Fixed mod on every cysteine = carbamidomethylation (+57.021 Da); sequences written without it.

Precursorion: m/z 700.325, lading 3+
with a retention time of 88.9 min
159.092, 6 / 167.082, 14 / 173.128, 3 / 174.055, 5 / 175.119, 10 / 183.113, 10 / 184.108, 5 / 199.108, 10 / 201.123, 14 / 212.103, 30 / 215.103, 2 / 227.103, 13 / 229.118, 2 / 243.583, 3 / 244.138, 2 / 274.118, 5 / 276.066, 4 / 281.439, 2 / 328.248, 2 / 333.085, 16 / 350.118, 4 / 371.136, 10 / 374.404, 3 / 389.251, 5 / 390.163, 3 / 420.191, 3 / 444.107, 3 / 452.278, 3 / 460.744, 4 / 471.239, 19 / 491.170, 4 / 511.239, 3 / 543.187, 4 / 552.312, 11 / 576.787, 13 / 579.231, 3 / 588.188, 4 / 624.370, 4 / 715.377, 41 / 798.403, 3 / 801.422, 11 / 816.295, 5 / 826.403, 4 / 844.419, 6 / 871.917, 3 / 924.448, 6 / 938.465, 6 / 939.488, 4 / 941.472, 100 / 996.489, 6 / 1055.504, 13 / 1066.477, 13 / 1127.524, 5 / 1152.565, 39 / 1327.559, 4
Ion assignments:
Imm-W: 159.092
y1: 175.119
int PN-CO: 184.108
int PE-CO: 199.108
a2: 201.123
int PN: 212.103
int PE: 227.103
b2: 229.118
int WS: 274.118
int CD: 276.066
int CDG: 333.085
b3-H2O: 371.136
y3: 389.251
int PEY: 390.163
y7^2+: 471.239
b5-H2O: 543.187
y4: 552.312
y9^2+: 576.787
y5: 715.377
y13^2+: 798.403
b7-H2O: 816.295
y6-H2O: 826.403
y6: 844.419
y7-NH3: 924.448
y7: 941.472
y9: 1152.565
Peptide matches:
- EVCDGWSLPNPEYYTLR (99%)
PTMs: only the fixed ones | Protein: Engulfment and cell motility protein 2 (ELMO2, Q96JJ3) | Residues: 36-52 | Organism: Homo sapiens | Observed mass: 2097.953 Da | Order not shown by the fragments: E1-V2, C3-D4, G5-L8, P9-N10, T15-L16

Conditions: The biological material was derived from Homo sapiens. Experimental condition: material: cells; extract: EGFR immunoprecipitate; method: AP-MS, Q Exactive. Digest: trypsin. The technique used to fragment the peptides was HCD.